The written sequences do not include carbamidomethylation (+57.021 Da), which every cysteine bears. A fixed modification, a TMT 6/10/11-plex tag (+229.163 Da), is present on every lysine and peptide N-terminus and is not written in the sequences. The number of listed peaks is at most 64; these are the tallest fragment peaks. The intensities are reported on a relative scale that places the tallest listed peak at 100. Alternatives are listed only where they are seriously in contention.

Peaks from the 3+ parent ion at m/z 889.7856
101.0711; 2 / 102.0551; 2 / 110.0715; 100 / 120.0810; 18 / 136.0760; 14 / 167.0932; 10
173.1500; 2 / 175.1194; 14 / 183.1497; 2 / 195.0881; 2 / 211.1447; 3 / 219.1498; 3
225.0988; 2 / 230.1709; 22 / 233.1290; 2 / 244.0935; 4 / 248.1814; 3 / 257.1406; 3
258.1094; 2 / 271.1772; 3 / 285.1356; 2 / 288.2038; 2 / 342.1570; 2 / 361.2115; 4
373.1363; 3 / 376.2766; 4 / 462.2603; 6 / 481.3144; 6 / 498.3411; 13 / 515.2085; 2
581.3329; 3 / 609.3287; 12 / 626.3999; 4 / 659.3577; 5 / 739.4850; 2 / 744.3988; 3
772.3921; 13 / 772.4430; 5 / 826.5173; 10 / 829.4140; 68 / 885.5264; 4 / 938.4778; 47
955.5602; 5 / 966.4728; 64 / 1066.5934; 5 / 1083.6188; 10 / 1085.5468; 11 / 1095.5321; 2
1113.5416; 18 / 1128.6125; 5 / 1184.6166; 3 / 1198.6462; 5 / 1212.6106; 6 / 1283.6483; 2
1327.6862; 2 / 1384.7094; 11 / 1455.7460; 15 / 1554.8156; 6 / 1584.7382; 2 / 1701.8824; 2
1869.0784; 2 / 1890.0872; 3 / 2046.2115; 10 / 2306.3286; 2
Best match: MTFYGHFVAGEDQESIQPLLR (very high)
Modifications: only the fixed ones | Chemical formula: C118[13C]4H184N29[15N]O35S | Theoretical neutral mass: 2666.3366 Da | Share of listed intensity explained: 91% | Backbone bonds with an ion: 19 of 20 | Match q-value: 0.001 | Protein match: Proline dehydrogenase 1, mitochondrial (PRODH, O43272) | Order taken from the database: P18-L19
Annotated peaks: 110.0715 imm H; 829.4140 b5; 966.4728 b6; 938.4778 a6; 230.1709 tag ion; 1113.5416 b7; 120.0810 imm F; 1455.7460 y13; 175.1194 y1; 136.0760 imm Y; 772.3921 b4; 498.3411 y4; 609.3287 b3; 1085.5468 a7; 1384.7094 y12; 1083.6188 y9; 167.0932 int. GH-CO; 826.5173 y7; 481.3144 y4-NH3; 1212.6106 b8; 1554.8156 y14; 462.2603 b2; 1198.6462 y10; 955.5602 y8; 1066.5934 y9-NH3; 361.2115 b1; 626.3999 y5; 244.0935 int. DQ; 211.1447 int. PL; 257.1406 int. HF-CO; 373.1363 int. EDQ; 271.1772 y2-NH3; 744.3988 a4; 1184.6166 a8; 581.3329 a3; 285.1356 int. HF; 739.4850 y6; 195.0881 int. GH; 1701.8824 y15; 288.2038 y2; 1283.6483 b9; 101.0711 imm Q; 1327.6862 y11; 183.1497 int. PL-CO; 258.1094 int. QE; 102.0551 imm E; 1095.5321 b7-H2O; 342.1570 int. GHF; 1584.7382 b12

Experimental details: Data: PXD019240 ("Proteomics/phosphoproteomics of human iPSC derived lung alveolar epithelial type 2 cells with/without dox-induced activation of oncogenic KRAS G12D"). Sample organism: Homo sapiens. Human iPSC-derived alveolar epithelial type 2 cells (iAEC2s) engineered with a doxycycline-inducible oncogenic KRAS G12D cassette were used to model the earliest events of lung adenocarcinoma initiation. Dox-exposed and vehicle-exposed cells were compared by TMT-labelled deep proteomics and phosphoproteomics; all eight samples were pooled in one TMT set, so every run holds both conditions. Recorded for this sample: strain: iPSC line with NKX2-1 GFP and SFTPC tdTomato reporters; material: iPSC-derived alveolar epithelial type 2 cells; genotype: doxycycline-inducible KRAS G12D in AAVS1; extract: whole proteome; tmt mix: doxycycline vs vehicle. enzyme=trypsin. The data come from Q Exactive HF-X. Fragments with a clear isotope pattern were recalculated as singly charged ions.